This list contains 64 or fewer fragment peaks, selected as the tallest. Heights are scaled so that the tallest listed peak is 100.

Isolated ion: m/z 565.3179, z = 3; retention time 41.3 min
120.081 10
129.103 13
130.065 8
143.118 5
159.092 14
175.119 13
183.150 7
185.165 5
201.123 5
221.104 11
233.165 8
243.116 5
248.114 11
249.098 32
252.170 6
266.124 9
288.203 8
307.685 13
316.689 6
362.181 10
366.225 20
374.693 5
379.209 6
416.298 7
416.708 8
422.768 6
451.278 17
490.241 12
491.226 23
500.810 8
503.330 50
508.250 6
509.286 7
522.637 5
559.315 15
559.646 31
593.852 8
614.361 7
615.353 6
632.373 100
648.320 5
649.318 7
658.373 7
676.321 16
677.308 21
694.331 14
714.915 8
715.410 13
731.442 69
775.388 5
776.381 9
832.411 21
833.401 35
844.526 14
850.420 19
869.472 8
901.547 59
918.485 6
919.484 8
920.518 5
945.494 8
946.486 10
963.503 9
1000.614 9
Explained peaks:
- y1, 175.119
- y2, 288.203
- y3, 416.298
- y4, 503.330
- y4^2, 252.170
- y5, 632.373
- y5^2, 316.689
- y6, 731.442
- y6^2, 366.225
- y7, 844.526
- y7^2, 422.768
- y8, 901.547
- y8^2, 451.278
- y9, 1000.614
- y9^2, 500.810
- y10^2, 593.852
- y11^2, 658.373
- y12^2, 714.915
- b2, 266.124
- b3, 379.209
- b4, 508.250
- b5, 694.331
- b7, 850.420
- b8, 963.503
- y5-H2O, 614.361
- y5-NH3, 615.353
- y5-H2O^2, 307.685
- b2-H2O, 248.114
- b2-NH3, 249.098
- b3-NH3, 362.181
- b4-H2O, 490.241
- b4-NH3, 491.226
- b5-H2O, 676.321
- b5-NH3, 677.308
- b6-H2O, 775.388
- b6-NH3, 776.381
- b7-H2O, 832.411
- b7-NH3, 833.401
- b7-H2O^2, 416.708
- b8-H2O, 945.494
- b8-NH3, 946.486
- precursor-H2O^3, 559.315
- precursor-NH3^3, 559.646
- Imm-W, 159.092
Top candidate: QHLEWVGLVESKIR (99%)
Modified residues: none
Formula: C77H124N22O21
Monoisotopic mass: 1692.9311 Da
Matched intensity: 84%
Backbone bonds with an ion: 12 of 13
Neutral mass: 1692.932 Da

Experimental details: The technique used to fragment the peptides was HCD. Sample: chemically synthesised peptides.